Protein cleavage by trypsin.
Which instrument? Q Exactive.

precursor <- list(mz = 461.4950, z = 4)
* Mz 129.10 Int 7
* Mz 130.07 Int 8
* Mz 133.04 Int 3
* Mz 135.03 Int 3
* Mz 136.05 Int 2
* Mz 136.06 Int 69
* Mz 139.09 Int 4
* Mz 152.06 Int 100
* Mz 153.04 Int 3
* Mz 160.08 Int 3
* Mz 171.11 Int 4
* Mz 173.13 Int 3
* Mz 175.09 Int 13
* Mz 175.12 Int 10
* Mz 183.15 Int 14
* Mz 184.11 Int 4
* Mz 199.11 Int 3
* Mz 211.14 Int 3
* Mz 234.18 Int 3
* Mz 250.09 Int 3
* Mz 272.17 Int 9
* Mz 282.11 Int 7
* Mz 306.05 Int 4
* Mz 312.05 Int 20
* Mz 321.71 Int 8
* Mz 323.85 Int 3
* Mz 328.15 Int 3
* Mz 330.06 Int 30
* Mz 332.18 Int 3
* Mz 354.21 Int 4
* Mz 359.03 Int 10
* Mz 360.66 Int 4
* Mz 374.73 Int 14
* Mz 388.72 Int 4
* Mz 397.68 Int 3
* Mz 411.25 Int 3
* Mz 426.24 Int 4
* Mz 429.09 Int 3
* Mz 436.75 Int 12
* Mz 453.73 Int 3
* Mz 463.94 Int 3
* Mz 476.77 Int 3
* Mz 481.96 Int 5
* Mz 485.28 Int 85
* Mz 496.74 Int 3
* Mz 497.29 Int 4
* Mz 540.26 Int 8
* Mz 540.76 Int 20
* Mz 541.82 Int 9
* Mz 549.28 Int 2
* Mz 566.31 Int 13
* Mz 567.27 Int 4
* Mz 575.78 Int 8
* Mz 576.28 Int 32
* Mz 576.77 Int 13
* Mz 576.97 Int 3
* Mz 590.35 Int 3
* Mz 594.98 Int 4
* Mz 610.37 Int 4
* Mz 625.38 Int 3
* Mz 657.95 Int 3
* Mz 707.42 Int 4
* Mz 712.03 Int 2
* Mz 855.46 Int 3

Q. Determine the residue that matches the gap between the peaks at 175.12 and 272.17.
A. They sit 97.05 apart, and that matches proline (P) (residue mass 97.05).

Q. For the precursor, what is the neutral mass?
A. The value is 1841.951 Da, the product of (m/z − 1.00728) and 4.

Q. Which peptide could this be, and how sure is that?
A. S[+79.9663]PDRKPLPTETLRPR (0.99)

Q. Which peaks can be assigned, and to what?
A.
- 175.12: y1 +R
- 272.17: y2 +P
- 321.71: y5²⁺ +TLR
- 436.75: y7²⁺ +TE
- 485.28: y8²⁺ +P
- 323.85: y8³⁺
- 541.82: y9²⁺ +L
- 590.35: y10²⁺ +P
- 411.25: y3-NH3
- 625.38: y5-NH3
- 855.46: y7-NH3
- 476.77: y8-NH3²⁺
- 282.11: b3-H3PO4
- 566.31: b5-H3PO4
- 332.18: b6-H3PO4²⁺
- 388.72: b7-H3PO4²⁺
- 328.15: internal-PTE
- 707.42: internal-PDRKPL

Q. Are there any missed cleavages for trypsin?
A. 1 altogether: after R4.

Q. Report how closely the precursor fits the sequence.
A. The computed m/z is 461.4951; the error is therefore -0.2 ppm.

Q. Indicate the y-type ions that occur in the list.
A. y1, y2, y5, y7, y8, y9 and y10.